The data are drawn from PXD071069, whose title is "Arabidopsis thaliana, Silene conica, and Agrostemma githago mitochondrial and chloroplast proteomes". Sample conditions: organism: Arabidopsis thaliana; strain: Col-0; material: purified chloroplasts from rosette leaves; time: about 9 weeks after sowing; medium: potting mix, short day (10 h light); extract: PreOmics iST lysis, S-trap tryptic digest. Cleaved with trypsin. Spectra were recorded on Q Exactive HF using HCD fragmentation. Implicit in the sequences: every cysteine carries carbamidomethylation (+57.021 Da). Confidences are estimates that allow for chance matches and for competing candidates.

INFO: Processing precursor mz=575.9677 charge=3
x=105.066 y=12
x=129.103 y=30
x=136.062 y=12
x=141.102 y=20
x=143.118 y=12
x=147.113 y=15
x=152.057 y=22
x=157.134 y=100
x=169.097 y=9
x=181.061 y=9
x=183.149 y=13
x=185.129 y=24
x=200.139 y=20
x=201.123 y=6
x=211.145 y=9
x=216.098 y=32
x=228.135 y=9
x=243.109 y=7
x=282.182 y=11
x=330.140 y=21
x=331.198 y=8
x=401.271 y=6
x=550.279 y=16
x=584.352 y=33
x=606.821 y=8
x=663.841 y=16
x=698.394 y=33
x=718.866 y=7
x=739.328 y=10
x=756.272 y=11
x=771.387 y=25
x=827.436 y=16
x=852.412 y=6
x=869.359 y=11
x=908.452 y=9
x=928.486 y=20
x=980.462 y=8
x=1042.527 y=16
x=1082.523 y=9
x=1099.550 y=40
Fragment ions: {"147.11": "y1 +K", "331.20": "y3 +PS", "584.35": "y5 +PR", "698.39": "y6 +N", "827.44": "y7 +E", "928.49": "y8 +T", "1042.53": "y9 +N", "1099.55": "y10 +G", "550.28": "y10^2+", "606.82": "y11^2+ +L", "663.84": "y12^2+ +N", "771.39": "y14^2+ +SQ", "185.13": "b2 +AL", "129.10": "y1-H2O", "1082.52": "y10-NH3", "718.87": "y13-H2O^2+", "157.13": "a2", "200.14": "NL-CO internal", "201.12": "LS internal", "216.10": "SQ internal", "228.14": "NL internal", "243.11": "QN internal", "330.14": "SQN internal"}
ID: ALSQNLGNTENPRPSK
How sure: 99%
Modified residues: none | Chemical formula: C71H120N24O26 | Theoretical neutral mass: 1724.8806 Da | Measured neutral mass: 1724.881 Da